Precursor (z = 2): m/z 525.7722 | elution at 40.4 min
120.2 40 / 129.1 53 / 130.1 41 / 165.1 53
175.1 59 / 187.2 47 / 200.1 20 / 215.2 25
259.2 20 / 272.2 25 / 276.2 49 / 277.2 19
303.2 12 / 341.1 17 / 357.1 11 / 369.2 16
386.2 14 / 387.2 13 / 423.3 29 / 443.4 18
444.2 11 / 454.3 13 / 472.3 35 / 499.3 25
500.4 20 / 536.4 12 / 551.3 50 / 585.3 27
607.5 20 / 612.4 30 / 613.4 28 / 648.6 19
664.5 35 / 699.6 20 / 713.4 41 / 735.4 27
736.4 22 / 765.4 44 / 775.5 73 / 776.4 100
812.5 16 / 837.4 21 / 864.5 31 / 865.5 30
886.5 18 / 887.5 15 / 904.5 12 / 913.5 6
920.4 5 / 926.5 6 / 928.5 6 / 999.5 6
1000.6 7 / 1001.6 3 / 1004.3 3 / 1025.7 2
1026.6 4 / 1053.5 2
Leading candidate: WEQALTFR, 90%
Calculated monoisotopic mass: 1049.5294 Da | Explained intensity: 15% | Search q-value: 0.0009 | Protein: Mitoguardin 1 (Miga1, Q4QQM5) | Taxon: Mus musculus | Measured neutral mass: 1049.530 Da
Identified fragments:
- 120.2: imm F
- 175.1: y1
- 423.3: y3
- 536.4: y4
- 607.5: y5
- 735.4: y6
- 864.5: y7

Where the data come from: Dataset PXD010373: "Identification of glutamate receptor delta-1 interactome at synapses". Organism of origin: Mus musculus. Recorded for this sample: strain: Swiss; material: brain synaptic membrane fraction; time: postnatal day 15; extract: immunoprecipitation, on-bead tryptic digest. The digest was prepared with trypsin. Acquisition details: instrument Orbitrap Fusion Lumos, fragmentation HCD. Fragment masses are of low resolution, good to about 0.5 m/z.